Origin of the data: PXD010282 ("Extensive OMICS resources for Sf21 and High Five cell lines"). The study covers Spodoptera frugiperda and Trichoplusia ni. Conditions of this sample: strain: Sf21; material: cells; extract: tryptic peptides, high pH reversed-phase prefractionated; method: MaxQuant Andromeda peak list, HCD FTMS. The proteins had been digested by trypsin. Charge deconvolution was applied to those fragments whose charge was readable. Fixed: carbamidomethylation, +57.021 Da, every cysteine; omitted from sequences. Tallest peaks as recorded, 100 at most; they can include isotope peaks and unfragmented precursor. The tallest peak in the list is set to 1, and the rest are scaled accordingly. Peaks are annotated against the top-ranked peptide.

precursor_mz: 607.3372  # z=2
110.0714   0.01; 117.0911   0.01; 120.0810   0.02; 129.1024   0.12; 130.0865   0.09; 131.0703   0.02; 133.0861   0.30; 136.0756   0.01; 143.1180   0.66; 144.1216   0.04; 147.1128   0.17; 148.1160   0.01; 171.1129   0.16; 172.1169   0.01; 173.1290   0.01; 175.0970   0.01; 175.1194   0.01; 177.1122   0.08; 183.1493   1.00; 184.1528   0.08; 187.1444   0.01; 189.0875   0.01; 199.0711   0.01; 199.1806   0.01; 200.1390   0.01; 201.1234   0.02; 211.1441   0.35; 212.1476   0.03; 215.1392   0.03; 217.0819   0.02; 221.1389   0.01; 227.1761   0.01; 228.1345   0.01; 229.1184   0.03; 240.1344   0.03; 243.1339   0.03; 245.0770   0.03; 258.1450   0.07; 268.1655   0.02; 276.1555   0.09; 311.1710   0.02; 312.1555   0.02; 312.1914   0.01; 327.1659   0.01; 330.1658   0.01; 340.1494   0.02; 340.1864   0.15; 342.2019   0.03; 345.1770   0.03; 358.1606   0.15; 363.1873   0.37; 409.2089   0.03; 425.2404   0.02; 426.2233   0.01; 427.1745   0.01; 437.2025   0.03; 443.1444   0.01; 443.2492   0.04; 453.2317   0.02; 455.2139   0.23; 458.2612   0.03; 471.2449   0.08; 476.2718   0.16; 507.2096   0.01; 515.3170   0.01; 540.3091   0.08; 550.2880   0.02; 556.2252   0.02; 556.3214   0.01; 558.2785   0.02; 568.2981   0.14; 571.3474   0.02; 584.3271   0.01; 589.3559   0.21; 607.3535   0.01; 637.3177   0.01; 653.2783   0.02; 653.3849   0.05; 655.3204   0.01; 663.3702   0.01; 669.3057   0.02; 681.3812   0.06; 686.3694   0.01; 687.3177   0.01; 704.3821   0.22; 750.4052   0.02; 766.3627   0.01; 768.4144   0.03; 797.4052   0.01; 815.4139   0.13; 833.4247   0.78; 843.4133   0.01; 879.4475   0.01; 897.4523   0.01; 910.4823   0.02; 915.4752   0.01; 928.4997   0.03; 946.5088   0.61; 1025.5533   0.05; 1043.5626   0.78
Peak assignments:
129.1024: y1-H2O
130.0865: y1-NH3
143.1180: a2
144.1216: a2 13C
147.1128: y1
148.1160: y1 13C
171.1129: b2
172.1169: b2 13C
173.1290: int LS-CO
183.1493: int PL-CO
184.1528: int PL-CO 13C
189.0875: int SE-CO
199.0711: int SE-H2O
199.1806: int LL-CO
201.1234: int LS
211.1441: int PL
212.1476: int PL 13C
215.1392: int LE-CO
217.0819: int SE
227.1761: int LL
229.1184: int DL
243.1339: int LE
245.0770: int ED
258.1450: y2-H2O
268.1655: b3
276.1555: y2
312.1555: int LSE-H2O
330.1658: int LSE
340.1494: int LED-H2O
340.1864: int PLE
342.2019: int DLL
345.1770: y3-H2O
358.1606: int LED
363.1873: y3
443.2492: int LLSE
455.2139: int PLED
458.2612: y4-H2O
471.2449: int LEDL
476.2718: y4
568.2981: int PLEDL
571.3474: y5-H2O
589.3559: y5
681.3812: int PLEDLL
686.3694: y6-H2O
704.3821: y6
815.4139: y7-H2O
833.4247: y7
928.4997: y8-H2O
946.5088: y8
1025.5533: y9-H2O
1043.5626: y9
Call: AVPLEDLLSEK (very strong)
PTMs: none
Calculated monoisotopic mass: 1212.6602 Da
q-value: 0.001
Precursor neutral mass: 1212.660 Da
Order not fixed by the main ion series: A1-V2